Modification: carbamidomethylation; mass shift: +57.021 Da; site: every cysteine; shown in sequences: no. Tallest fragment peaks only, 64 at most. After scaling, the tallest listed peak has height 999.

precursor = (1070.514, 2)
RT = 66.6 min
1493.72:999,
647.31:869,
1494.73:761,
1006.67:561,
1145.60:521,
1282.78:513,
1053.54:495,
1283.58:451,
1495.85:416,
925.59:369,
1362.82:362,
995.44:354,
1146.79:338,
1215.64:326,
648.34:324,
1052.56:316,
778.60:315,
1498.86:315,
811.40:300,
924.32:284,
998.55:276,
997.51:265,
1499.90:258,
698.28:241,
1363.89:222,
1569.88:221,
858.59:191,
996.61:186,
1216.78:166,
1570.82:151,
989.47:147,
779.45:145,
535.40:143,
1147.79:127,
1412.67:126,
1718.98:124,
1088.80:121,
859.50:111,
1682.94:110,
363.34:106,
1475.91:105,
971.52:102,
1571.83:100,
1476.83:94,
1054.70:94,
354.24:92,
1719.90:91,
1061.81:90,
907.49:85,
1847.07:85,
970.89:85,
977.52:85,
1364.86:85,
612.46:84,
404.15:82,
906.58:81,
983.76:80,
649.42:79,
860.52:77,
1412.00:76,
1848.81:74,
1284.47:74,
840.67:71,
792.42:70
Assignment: KAEELASEHGYFMPQQFK
Certainty: secure, 99%
Lower-ranked matches: nothing close
Monoisotopic mass: 2139.0095 Da | Intensity explained: 71% | Protein match: Cysteine synthase (HNR31_003544, A0A7W0BZF2) | Residues: 129-146 | Observed mass: 2139.013 Da | Residues whose order the peaks leave open: P14-Q15, F17-K18
Annotated peaks:
647.31  y5
648.34  y5+i
778.60  y6
779.45  y6+i
840.67  b8-18
858.59  b8
859.50  b8+i
906.58  y15^2
907.49  y7-18
925.59  y7
970.89  y16^2
977.52  b9-18
995.44  b9
996.61  b9+i
997.51  b17^2 or y17-18^2
1006.67  y17^2
1052.56  b10
1061.81  parent-18^2
1088.80  y8
1145.60  y9
1146.79  y9+i
1215.64  b11
1216.78  b11+i
1282.78  y10
1362.82  b12
1363.89  b12+i
1412.00  y11
1475.91  b13-18
1476.83  b13-18+i
1493.72  b13
1494.73  b13+i
1498.86  y12
1499.90  y12+i
1569.88  y13
1570.82  y13+i
1682.94  y14
1718.98  b15
1719.90  b15+i
1847.07  b16

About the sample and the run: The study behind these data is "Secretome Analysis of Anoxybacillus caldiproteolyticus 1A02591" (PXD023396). Sample species: Thermaerobacillus caldiproteolyticus. Sample conditions: strain: 1A02591; material: culture supernatant (secretome); medium: casein medium (0.3% casein, 0.2% yeast extract, artificial seawater, pH 7.5); time: 12 h growth at 55°C; extract: TCA/acetone precipitated proteins, trypsin digest; genome: JAEILW000000000. The protein sample was treated with trypsin for digestion. Peptides were fragmented with CID and the spectra were recorded on LTQ Orbitrap Elite. Low-resolution MS/MS; allow 0.5 m/z on fragment masses.